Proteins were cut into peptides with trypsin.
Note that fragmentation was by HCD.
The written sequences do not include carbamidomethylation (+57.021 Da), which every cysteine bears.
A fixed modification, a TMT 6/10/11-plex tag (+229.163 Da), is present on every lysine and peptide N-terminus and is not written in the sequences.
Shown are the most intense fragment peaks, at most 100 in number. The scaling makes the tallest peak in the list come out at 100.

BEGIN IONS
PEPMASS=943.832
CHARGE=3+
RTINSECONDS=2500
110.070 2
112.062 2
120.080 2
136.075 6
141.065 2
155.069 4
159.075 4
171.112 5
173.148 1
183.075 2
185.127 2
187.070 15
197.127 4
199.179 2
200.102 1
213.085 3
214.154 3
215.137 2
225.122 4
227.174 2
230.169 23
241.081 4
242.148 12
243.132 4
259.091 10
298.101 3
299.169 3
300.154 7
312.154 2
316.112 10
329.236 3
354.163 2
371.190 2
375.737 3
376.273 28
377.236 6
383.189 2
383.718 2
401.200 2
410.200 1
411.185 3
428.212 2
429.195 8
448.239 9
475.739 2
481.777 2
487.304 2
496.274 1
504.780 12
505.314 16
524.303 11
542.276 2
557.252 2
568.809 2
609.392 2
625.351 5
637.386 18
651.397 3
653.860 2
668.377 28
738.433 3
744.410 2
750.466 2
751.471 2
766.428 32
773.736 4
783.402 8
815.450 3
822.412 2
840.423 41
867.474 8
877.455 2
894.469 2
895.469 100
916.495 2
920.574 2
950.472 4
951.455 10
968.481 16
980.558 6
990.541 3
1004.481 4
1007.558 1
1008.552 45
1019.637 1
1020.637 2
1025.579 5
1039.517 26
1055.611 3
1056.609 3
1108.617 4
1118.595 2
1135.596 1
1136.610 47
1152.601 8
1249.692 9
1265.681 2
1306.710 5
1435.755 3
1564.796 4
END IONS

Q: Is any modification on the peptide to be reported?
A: Negative.

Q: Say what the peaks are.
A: 895.469 b5, 1136.610 b7, 1008.552 b6, 840.423 y5, 766.428 b4, 376.273 y1, 668.377 y3, 1039.517 y7, 230.169 whole tag, 637.386 b3, 505.314 y2, 968.481 y6, 187.070 int. GE, 242.148 int. IQ, 524.303 b2, 951.455 y6-NH3, 259.091 int. EE, 316.112 int. GEE, 1249.692 b8, 1152.601 y8, 783.402 y4, 867.474 a5, 429.195 int. LGEE, 300.154 int. LGE, 980.558 a6, 136.075 imm Y, 377.236 b1, 171.112 int. LG, 1306.710 b9, 1564.796 b11, 1108.617 a7, 159.075 int. GE-CO, 243.132 int. LE, 241.081 int. EE-H2O, 950.472 y6-H2O, 225.122 int. LE-H2O, 299.169 int. QLG, 1435.755 b10, 990.541 b6-H2O, 738.433 a4, 214.154 int. IQ-CO, 298.101 int. GEE-H2O, 215.137 int. LE-CO, 1118.595 b7-H2O, 487.304 y2-H2O, 609.392 a3, 120.080 imm F, 185.127 int. LA, 475.739 y6-H2O²⁺, 877.455 b5-H2O, 1265.681 y9, 199.179 int. LL-CO, 428.212 int. QLGE, 371.190 int. EIQ, 822.412 y5-H2O, 227.174 int. LL, 200.102 int. AQ

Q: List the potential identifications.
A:
* FFLEEIQLGEELLAQGDYEK: near certain, 99%
Another precursor seems to contribute: LPPNVVAVPDVVQAATGADILVFVVPHQFIGK (4+), giving 651.397 b4, 750.466 b5, 920.574 b7, 1019.637 b8, 1055.611 y7